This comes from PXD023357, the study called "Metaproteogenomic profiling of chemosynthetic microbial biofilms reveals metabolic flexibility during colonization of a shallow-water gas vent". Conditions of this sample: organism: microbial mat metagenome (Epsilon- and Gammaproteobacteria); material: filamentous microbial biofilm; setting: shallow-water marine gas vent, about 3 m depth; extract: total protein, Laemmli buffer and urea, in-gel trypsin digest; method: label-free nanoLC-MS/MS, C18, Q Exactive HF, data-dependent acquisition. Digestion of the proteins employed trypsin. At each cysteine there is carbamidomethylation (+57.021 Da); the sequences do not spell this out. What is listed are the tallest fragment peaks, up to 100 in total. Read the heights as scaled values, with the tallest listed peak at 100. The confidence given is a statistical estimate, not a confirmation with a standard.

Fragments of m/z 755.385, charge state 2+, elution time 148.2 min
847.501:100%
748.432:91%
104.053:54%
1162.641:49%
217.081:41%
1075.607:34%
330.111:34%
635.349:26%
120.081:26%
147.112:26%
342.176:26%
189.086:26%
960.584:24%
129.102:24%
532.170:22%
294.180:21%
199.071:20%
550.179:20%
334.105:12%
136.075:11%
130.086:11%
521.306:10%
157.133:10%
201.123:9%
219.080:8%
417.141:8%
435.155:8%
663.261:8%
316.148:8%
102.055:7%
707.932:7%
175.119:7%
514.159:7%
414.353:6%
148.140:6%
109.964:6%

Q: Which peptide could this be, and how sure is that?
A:
1. DAM[Oxidation]SEIVLNNLFK - 0.99

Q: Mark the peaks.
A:
147.11 y1+
294.18 y2+
521.31 y4+
635.35 y5+
748.43 y6+
847.50 y7+
960.58 y8+
334.11 b3+
550.18 b5+
663.26 b6+
129.10 y1-H2O+
130.09 y1-NH3+
532.17 b5-H2O+
189.09 int. SE-CO
199.07 int. SE-H2O
217.08 int. SE
219.08 int. AM[Oxidation]
342.18 int. LNN
435.16 int. AM[Oxidation]SE
102.06 immonium E
104.05 immonium M
120.08 immonium F

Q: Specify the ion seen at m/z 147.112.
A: It is y1+ at m/z 147.112: the last residue (K), charge 1+.

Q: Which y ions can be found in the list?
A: y1, y2, y4, y5, y6, y7 and y8.

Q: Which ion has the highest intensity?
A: m/z 847.501 is due to y7+, that is, the last 7 residues (VLNNLFK), charge 1+.

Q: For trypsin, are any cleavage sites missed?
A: The peptide contains none.